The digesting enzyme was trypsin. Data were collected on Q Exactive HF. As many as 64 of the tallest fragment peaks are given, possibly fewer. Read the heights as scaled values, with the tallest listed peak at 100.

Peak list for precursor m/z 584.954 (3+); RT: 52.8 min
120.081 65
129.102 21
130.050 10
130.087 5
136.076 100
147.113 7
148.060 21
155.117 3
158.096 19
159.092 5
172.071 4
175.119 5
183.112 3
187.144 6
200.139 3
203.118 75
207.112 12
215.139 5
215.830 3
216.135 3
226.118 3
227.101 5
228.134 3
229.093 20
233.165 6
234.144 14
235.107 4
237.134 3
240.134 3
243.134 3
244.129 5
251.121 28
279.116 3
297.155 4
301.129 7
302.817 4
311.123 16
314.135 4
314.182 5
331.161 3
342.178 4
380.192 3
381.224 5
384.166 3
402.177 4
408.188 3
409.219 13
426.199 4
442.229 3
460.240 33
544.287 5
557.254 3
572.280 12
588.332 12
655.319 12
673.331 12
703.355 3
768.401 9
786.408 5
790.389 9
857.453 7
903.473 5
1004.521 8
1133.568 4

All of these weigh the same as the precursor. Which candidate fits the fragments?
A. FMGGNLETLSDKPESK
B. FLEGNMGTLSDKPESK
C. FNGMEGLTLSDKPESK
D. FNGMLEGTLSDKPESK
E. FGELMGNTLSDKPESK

A; FMGGNLETLSDKPESK.

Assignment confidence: 99%
Explained peaks:
mz,ion
147.113,y1
234.144,y2
460.240,y4
588.332,y5
703.355,y6
790.389,y7
903.473,y8
1004.521,y9
1133.568,y10
279.116,b2
129.102,y1-H2O
130.087,y1-NH3
216.135,y2-H2O
442.229,y4-H2O
251.121,a2
229.093,int(GGN)
314.135,int(PES)
331.161,int(SDK)
342.178,int(GGNL)
120.081,F immonium
Looks chimeric with: ATVHYTIAYE, 2+, precursor 584.29. Ions: y1 148.060, y2 311.123, b4 409.219, b5 572.280, b6 673.331, b7 786.408, b8 857.453